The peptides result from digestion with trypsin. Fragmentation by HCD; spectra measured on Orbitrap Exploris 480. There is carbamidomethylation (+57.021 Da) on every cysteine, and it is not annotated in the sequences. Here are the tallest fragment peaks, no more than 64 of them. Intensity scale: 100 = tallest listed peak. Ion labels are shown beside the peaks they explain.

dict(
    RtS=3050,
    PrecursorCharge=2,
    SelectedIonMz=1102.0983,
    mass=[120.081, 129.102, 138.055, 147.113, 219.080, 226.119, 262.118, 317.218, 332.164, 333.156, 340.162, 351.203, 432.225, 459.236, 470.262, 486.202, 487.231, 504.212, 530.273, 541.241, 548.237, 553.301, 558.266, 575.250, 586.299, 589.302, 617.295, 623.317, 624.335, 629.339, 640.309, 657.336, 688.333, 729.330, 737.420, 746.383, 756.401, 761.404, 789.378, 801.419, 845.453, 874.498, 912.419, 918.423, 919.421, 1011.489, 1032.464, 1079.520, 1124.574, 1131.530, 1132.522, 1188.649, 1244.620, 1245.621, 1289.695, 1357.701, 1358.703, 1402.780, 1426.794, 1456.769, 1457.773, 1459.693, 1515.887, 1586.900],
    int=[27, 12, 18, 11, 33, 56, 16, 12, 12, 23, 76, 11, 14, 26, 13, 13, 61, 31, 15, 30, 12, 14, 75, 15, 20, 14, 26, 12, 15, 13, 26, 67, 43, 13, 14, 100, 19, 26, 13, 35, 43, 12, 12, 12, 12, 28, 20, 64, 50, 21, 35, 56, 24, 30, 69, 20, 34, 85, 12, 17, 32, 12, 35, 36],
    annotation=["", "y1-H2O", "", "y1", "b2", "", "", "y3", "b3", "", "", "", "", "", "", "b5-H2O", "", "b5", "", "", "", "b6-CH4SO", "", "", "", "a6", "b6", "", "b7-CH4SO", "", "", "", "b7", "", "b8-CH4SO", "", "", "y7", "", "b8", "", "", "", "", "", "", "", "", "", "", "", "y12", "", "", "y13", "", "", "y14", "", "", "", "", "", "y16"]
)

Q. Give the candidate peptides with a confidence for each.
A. AM[Oxidation]LGDIAILTGGTVISEEVGLK
Estimated confidence: 0.99
Not ruled out: -

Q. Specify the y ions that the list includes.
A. y1, y3, y7, y12, y13, y14 and y16.

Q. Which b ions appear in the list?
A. b2, b3, b5, b6, b7 and b8.

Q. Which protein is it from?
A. Chaperonin GroEL (groL, A0A2A2UKJ4, Streptomyces albidoflavus), residues 285 to 306.

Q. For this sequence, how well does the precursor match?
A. The error is +0.1 ppm relative to the theoretical m/z of 1102.0981.